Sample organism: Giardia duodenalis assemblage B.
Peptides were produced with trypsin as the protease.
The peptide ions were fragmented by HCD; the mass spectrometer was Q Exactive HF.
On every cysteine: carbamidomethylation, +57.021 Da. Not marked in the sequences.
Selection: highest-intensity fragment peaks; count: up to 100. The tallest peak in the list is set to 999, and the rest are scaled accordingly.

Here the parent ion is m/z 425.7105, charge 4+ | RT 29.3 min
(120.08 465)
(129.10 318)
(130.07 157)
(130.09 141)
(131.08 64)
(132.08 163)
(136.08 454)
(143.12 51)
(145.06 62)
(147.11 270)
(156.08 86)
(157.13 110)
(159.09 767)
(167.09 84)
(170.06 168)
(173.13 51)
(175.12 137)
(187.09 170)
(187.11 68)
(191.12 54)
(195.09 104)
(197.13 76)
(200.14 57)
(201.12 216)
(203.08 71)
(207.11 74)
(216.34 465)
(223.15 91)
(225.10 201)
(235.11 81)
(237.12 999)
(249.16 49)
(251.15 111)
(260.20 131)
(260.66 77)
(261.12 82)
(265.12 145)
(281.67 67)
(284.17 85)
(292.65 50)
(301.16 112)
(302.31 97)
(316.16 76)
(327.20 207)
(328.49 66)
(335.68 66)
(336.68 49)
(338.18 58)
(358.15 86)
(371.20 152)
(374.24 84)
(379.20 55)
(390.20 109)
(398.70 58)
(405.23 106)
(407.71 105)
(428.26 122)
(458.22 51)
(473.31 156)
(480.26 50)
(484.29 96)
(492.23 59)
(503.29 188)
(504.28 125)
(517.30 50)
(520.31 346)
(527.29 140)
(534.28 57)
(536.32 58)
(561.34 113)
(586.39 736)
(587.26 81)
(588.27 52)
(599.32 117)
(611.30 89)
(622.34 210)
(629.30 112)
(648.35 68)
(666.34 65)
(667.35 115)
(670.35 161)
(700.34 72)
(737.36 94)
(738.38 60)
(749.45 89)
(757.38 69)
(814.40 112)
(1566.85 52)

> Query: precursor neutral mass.
The expression (m/z − 1.00728) × 4 evaluates to 1698.813 Da.

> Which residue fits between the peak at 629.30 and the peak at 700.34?
Delta = 71.04; match: alanine (A) (residue mass 71.04).

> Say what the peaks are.
147.11 y1, 284.17 y2, 371.20 y3, 484.29 y4, 599.32 y5, 670.35 y6, 335.68 y6^2, 757.38 y7, 379.20 y7^2, 814.40 y8, 407.71 y8^2, 201.12 b2, 338.18 b3, 629.30 b6, 700.34 b7, 129.10 y1-18, 130.09 y1-17, 398.70 y8-18^2, 492.23 y9-17^2, 611.30 b6-18, 173.13 a2, 120.08 imm. F, 159.09 imm. W

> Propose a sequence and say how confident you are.
LSHGSFAWGSADISHK, confident, 99%

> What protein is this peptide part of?
40S ribosomal protein S8 (QR46_4278, A0A132NNS7), residues 69 to 84.